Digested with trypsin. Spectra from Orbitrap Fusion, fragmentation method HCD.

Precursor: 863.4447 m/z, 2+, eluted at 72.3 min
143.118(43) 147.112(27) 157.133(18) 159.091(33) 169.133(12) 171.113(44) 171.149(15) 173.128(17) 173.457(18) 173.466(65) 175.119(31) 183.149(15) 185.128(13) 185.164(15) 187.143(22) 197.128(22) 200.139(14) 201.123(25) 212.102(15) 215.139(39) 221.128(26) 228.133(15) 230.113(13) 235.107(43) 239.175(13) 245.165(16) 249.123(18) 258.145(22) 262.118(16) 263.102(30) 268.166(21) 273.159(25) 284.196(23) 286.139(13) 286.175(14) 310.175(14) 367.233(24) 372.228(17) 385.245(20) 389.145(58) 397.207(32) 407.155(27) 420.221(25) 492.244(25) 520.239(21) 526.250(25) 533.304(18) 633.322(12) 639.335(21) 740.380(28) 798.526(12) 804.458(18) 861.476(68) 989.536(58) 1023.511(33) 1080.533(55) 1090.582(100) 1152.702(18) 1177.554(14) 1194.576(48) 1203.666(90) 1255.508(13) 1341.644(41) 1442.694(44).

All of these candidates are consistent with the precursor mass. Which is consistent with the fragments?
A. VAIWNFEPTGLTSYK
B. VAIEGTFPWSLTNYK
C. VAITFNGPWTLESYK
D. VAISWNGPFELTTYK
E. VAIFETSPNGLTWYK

VAITFNGPWTLESYK, labeled C. How many b and y ions match? 6 for A, 5 for B, 14 for C, 5 for D and 5 for E.

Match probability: 99%
Fragment matches: 143.118 [a2], 147.112 [y1], 159.091 [immonium W], 171.113 [b2], 268.166 [int. AIT-H2O], 284.196 [b3], 286.175 [int. AIT], 310.175 [y2], 367.233 [b4-H2O], 385.245 [b4], 397.207 [y3], 526.250 [y4], 639.335 [y5], 740.380 [y6], 1023.511 [y8], 1080.533 [y9], 1177.554 [y10-NH3], 1194.576 [y10], 1341.644 [y11], 1442.694 [y12]